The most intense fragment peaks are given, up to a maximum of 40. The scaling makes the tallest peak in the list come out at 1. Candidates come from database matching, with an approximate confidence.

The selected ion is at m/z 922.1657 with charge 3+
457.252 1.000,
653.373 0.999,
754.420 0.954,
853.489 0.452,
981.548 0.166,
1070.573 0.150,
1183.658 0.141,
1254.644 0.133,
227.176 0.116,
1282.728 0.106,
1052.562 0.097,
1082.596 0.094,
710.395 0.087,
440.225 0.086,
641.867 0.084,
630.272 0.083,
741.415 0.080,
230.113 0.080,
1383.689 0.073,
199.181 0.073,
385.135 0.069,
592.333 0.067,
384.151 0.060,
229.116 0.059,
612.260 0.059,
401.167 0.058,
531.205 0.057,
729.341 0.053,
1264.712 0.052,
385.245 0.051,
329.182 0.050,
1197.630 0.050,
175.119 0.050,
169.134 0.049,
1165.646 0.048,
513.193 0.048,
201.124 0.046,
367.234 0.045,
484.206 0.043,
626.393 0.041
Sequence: LLASLQDLSELVVEGDTQVTPVPGGAR (confident)
Modified residues: none; Elemental formula: C120H202N32O42; Calculated monoisotopic mass: 2763.4654 Da; Mass error: +3.6 ppm; Matched intensity: 88%; Cleavages seen: 17 of 26; Measured neutral mass: 2763.475 Da; Order taken from the database: A3-S4, L5-Q6, L8-E10, P21-V22, P23-A26
Marked peaks:
457.252 1.000 [y5],
653.373 0.999 [y7],
754.420 0.954 [y8],
853.489 0.452 [y9],
981.548 0.166 [y10],
1070.573 0.150 [b10],
1183.658 0.141 [b11],
1254.644 0.133 [y13],
227.176 0.116 [b2],
1282.728 0.106 [b12],
1052.562 0.097 [b10-H2O],
1082.596 0.094 [y11],
710.395 0.087 [none],
440.225 0.086 [y5-NH3],
641.867 0.084 [none],
630.272 0.083 [none],
741.415 0.080 [b7],
230.113 0.080 [int TQ],
1383.689 0.073 [y14],
199.181 0.073 [a2],
385.135 0.069 [none],
592.333 0.067 [none],
384.151 0.060 [none],
229.116 0.059 [int DL],
612.260 0.059 [none],
401.167 0.058 [int VEGD],
531.205 0.057 [none],
729.341 0.053 [none],
1264.712 0.052 [b12-H2O],
385.245 0.051 [b4],
329.182 0.050 [int SLQ],
1197.630 0.050 [y12],
175.119 0.050 [y1],
169.134 0.049 [none],
1165.646 0.048 [b11-H2O],
513.193 0.048 [none],
201.124 0.046 [int SL],
367.234 0.045 [b4-H2O],
484.206 0.043 [none],
626.393 0.041 [b6]

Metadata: The sample originates from Homo sapiens. The protein sample was treated with trypsin for digestion. Precursor fragmentation: HCD.